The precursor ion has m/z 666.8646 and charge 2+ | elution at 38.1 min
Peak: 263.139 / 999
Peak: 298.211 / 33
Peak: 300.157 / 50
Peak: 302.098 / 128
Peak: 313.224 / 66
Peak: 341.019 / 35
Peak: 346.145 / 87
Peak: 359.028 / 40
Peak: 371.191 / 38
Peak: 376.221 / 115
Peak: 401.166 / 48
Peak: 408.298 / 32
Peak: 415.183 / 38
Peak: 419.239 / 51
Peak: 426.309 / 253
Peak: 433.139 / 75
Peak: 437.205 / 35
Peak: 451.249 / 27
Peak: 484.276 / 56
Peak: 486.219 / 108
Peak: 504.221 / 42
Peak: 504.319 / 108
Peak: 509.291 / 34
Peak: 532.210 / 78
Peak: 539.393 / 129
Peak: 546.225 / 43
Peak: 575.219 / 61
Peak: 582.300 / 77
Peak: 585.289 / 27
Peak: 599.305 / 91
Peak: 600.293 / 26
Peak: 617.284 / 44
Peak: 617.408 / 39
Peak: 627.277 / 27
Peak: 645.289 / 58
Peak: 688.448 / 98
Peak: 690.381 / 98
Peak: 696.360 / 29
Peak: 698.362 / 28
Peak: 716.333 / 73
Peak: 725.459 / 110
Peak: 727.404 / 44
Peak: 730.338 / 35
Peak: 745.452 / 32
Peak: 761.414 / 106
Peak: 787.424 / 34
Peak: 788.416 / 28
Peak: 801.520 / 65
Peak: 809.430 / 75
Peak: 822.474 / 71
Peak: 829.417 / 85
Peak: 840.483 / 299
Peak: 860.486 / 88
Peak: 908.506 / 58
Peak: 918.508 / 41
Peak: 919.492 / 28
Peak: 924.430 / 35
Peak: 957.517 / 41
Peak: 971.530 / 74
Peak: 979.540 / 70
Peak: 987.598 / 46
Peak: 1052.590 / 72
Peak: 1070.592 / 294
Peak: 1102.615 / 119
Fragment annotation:
m/z 263.14: y2 +PF
m/z 376.22: y3 +L
m/z 504.32: y4 +K
m/z 617.41: y5 +L
m/z 688.45: y6 +A
m/z 801.52: y7 +I
m/z 987.60: y9 +GE
m/z 1102.62: y10 +D
m/z 346.15: b3 +VMD
m/z 532.21: b5 +GE
m/z 645.29: b6 +I
m/z 716.33: b7 +A
m/z 829.42: b8 +L
m/z 957.52: b9 +K
m/z 1070.59: b10 +L
m/z 627.28: b6-H2O
m/z 1052.59: b10-H2O
m/z 300.16: int(GEI)
m/z 302.10: int(DGE)
m/z 313.22: int(ALK)
m/z 371.19: int(GEIA)
m/z 415.18: int(DGEI)
m/z 426.31: int(IALK)
m/z 433.14: int(MDGE)
Putative peptide: VMDGEIALKLPF
Confidence: high
Mods: none
Elemental formula: C62H101N13O17S
Calculated monoisotopic mass: 1331.7159 Da
Mass error: -0.9 ppm
From protein: Uncharacterized protein (MXAN_2526, Q1D9C8)
Protein's organism: Myxococcus xanthus
Peptide ends: one end was not made by the enzyme

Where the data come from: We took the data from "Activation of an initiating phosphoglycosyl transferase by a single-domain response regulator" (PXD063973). The analysed material came from Myxococcus xanthus DK 1622. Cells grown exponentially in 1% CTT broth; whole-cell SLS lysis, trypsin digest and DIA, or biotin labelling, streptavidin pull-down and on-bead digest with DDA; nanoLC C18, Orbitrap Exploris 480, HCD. The sample: strain: DK1622 background; material: cells. The protease used was trypsin. Mass spectrometer Orbitrap Exploris 480, fragmentation HCD.